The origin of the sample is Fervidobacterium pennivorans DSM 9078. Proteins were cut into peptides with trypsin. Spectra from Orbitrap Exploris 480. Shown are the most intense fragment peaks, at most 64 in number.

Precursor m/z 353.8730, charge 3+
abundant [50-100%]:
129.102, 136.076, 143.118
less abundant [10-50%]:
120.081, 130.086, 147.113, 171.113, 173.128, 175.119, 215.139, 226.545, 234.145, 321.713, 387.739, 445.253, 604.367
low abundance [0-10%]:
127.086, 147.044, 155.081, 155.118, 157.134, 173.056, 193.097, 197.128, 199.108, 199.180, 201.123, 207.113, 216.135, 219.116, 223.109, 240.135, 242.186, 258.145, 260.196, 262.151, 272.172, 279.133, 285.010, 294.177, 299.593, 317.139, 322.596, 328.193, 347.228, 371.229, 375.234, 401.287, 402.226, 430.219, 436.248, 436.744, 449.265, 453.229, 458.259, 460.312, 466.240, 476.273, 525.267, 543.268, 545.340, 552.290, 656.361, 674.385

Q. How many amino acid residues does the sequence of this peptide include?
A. Peptide length = 10 residues.

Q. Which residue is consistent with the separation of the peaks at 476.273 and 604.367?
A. A residue mass of 128.095, that of lysine (K), matches the observed gap of 128.094.

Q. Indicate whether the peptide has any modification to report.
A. The answer is no.

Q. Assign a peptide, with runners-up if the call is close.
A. GLDGLKEISK
Probability: 99%
Alternatives: none found

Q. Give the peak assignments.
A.
* 143.118 = a2
* 129.102 = y1-18
* 147.113 = y1
* 130.086 = y1-17
* 445.253 = y8^2
* 387.739 = y7^2
* 234.145 = y2
* 171.113 = b2
* 604.367 = y5
* 476.273 = y4
* 458.259 = y4-18
* 216.135 = y2-18
* 347.228 = y3
* 436.744 = y8-17^2
* 294.177 = y5-17^2
* 436.248 = y8-18^2
* 258.145 = a3
* 371.229 = internal LKE